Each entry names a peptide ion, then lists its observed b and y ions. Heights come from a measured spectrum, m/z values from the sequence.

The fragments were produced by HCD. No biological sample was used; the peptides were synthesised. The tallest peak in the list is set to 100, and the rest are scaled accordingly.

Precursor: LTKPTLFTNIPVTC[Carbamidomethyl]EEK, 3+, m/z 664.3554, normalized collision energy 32
* 862.398:100 = y7
* 431.702:28 = y7++
* 666.276:24 = y5
* 1016.578:19 = b9
* 765.345:11 = y6
* 565.229:6 = y4
* 654.419:6 = b6
* 801.487:6 = b7
* 975.482:5 = y8
* 215.139:4 = b2
* 902.535:4 = b8
* 276.155:3 = y2
* 488.244:3 = y8++
* 508.792:3 = b9++
* 1129.662:3 = b10
* 147.113:2 = y1
* 405.198:2 = y3
* 451.771:2 = b8++
* 565.334:2 = b10++
* 1089.525:2 = y9
* 440.287:1 = b4
* 541.334:1 = b5

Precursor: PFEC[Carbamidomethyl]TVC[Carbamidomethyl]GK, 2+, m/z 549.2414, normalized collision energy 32
* 853.354:100 = y7
* 1000.423:83 = y8
* 364.165:72 = y3
* 245.128:53 = b2
* 724.312:50 = y6
* 204.134:31 = y2
* 147.113:30 = y1
* 374.171:24 = b3
* 564.281:23 = y5
* 463.233:16 = y4
* 534.202:9 = b4
* 635.249:7 = b5
* 500.715:4 = y8++

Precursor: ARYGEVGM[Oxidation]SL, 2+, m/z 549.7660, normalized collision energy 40
* 733.363:100 = b7
* 577.273:92 = b5
* 219.134:37 = y2
* 132.102:30 = y1
* 676.341:21 = b6
* 228.146:12 = b2
* 880.398:11 = b8
* 448.230:6 = b4
* 289.140:2 = b5++
* 366.169:2 = y3
* 367.185:2 = b7++
* 391.209:2 = b3
* 967.430:2 = b9
* 338.674:1 = b6++

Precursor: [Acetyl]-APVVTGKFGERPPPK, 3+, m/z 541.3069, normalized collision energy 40
* 927.505:100 = y8
* 780.436:75 = y7
* 607.338:55 = y11++
* 656.872:46 = y12++
* 438.271:45 = y4
* 211.108:39 = b2
* 556.814:29 = y10++
* 341.218:24 = y3
* 706.406:20 = y13++
* 528.303:18 = y9++
* 1112.621:18 = y10
* 244.166:17 = y2
* 310.176:17 = b3
* 1213.669:16 = y11
* 594.372:15 = y5
* 464.256:10 = y8++
* 723.415:8 = y6
* 592.825:7 = b11++
* 1055.600:6 = y9
* 147.113:4 = y1
* 754.933:3 = y14++
* 390.722:2 = y7++
* 409.245:2 = b4
* 1184.642:2 = b11
* 1312.737:2 = y12
* 510.292:1 = b5

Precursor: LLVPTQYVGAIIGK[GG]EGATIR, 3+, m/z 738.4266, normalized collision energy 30
* 227.175:100 = b2
* 944.518:71 = y17++
* 945.511:70 = y8
* 1058.595:21 = y9
* 1299.738:20 = y12
* 646.352:16 = y6
* 517.309:15 = y5
* 326.244:14 = b3
* 994.052:14 = y18++
* 529.801:12 = y9++
* 473.259:9 = y8++
* 888.490:8 = y7
* 1171.679:8 = y10
* 175.119:6 = y1
* 781.438:6 = y14++
* 845.468:6 = y15++
* 1398.806:6 = y13
* 389.251:5 = y3
* 1242.716:5 = y11
* 650.373:4 = y12++
* 699.907:4 = y13++
* 895.992:4 = y16++
* 1042.593:4 = b10
* 444.749:3 = y7++
* 1561.870:3 = y14
* 288.203:2 = y2
* 460.288:2 = y4
* 586.343:2 = y10++
* 815.466:2 = b7
* 621.862:1 = y11++
* 1050.594:1 = y19++

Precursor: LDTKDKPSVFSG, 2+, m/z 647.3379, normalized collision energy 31
* 533.282:100 = y10++
* 229.118:68 = b2
* 310.140:53 = y3
* 163.071:52 = y2
* 836.415:51 = y8
* 984.536:48 = b9
* 590.796:41 = y11++
* 593.293:28 = y6
* 566.306:27 = b10++
* 609.822:27 = b11++
* 573.288:24 = b5
* 964.510:24 = y9
* 701.383:13 = b6
* 1131.604:13 = b10
* 482.759:12 = y9++
* 721.388:12 = y7
* 885.468:10 = b8
* 330.166:9 = b3
* 492.772:9 = b9++
* 443.237:7 = b8++
* 798.436:7 = b7

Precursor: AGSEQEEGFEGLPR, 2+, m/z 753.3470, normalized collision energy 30
* 775.410:100 = y7
* 1033.495:89 = y9
* 904.452:87 = y8
* 272.172:78 = y2
* 442.277:47 = y4
* 1161.553:39 = y10
* 571.320:36 = y5
* 718.388:21 = y6
* 345.140:20 = b4
* 216.098:17 = b3
* 473.199:11 = b5
* 602.242:10 = b6
* 385.256:8 = y3
* 175.119:7 = y1
* 129.066:6 = b2
* 581.280:5 = y10++
* 731.284:5 = b7
* 1290.596:5 = y11
* 788.306:3 = b8
* 935.374:3 = b9
* 1064.417:2 = b10
* 1121.438:2 = b11
* 1234.522:2 = b12
* 1377.628:2 = y12
* 645.802:1 = y11++

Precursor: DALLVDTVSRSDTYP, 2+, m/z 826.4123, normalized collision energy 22
* 116.071:100 = y1
* 687.349:87 = b13++
* 300.155:61 = b3
* 413.239:61 = b4
* 1373.691:59 = b13
* 1536.754:59 = b14
* 279.134:58 = y2
* 1140.517:45 = y10
* 512.308:36 = b5
* 1239.585:30 = y11
* 825.374:27 = y7
* 1070.584:21 = b10
* 768.881:20 = b14++
* 1025.490:14 = y9
* 1272.643:14 = b12
* 636.825:11 = b12++
* 738.342:11 = y6
* 924.442:10 = y8
* 728.383:9 = b7
* 827.451:9 = b8
* 1157.616:8 = b11
* 187.071:7 = b2
* 627.335:7 = b6
* 1352.669:7 = y12
* 676.838:5 = y12++
* 914.483:5 = b9
* 380.182:4 = y3
* 579.312:4 = b11++
* 535.796:2 = b10++
* 582.241:2 = y5

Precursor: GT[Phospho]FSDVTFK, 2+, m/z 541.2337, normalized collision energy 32
* 696.356:100 = y6
* 843.425:32 = y7
* 294.181:30 = y2
* 147.113:29 = y1
* 395.229:22 = y3
* 494.297:22 = y4
* 609.324:21 = y5
* 422.216:5 = y7++
* 239.043:4 = b2

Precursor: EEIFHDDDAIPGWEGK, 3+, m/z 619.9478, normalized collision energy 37
* 673.330:100 = y6
* 337.169:42 = y6++
* 576.278:38 = y5
* 204.134:28 = y2
* 1001.385:22 = b8
* 1072.422:21 = b9
* 333.177:19 = y3
* 519.256:16 = y4
* 656.304:9 = b5
* 259.092:8 = b2
* 147.113:7 = y1
* 372.177:4 = b3
* 771.331:4 = b6
* 886.358:3 = b7
* 786.414:1 = y7

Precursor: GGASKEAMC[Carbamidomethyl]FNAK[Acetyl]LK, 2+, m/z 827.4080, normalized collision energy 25
* 1253.602:100 = y10
* 1124.559:96 = y9
* 1053.522:69 = y8
* 922.482:65 = y7
* 530.257:52 = b6
* 734.868:51 = y12++
* 601.294:48 = b7
* 732.334:43 = b8
* 691.352:40 = y11++
* 401.214:29 = b5
* 260.197:28 = y2
* 762.451:24 = y6
* 430.302:22 = y3
* 1394.619:22 = b13
* 273.119:20 = b4
* 615.382:19 = y5
* 770.387:18 = y13++
* 1224.514:18 = b12
* 697.813:17 = b13++
* 147.113:16 = y1
* 501.340:15 = y4
* 892.365:14 = b9
* 1039.434:14 = b10
* 1507.703:14 = b14
* 754.355:13 = b14++
* 798.897:13 = y14++
* 1153.476:11 = b11
* 1381.697:11 = y11
* 186.087:4 = b3

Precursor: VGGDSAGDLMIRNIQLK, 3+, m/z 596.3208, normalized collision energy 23
* 844.443:100 = y16++
* 815.933:48 = y15++
* 729.909:22 = y13++
* 650.874:18 = y11++
* 686.392:14 = y12++
* 157.097:13 = b2
* 787.422:11 = y14++
* 329.146:7 = b4
* 564.850:4 = y9++
* 214.119:3 = b3
* 487.215:2 = b6
* 416.178:1 = b5
* 622.363:1 = y10++

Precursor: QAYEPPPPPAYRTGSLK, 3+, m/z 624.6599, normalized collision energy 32
* 593.833:100 = y11++
* 690.885:92 = y13++
* 642.359:83 = y12++
* 545.306:58 = y10++
* 1089.605:35 = y10
* 992.552:34 = y9
* 1186.658:33 = y11
* 363.166:22 = b3
* 200.103:21 = b2
* 496.780:14 = y9++
* 492.209:11 = b4
* 1283.711:8 = y12
* 589.262:7 = b5
* 147.113:5 = y1
* 686.314:3 = b6
* 895.500:3 = y8
* 824.462:2 = y7
* 836.938:1 = y15++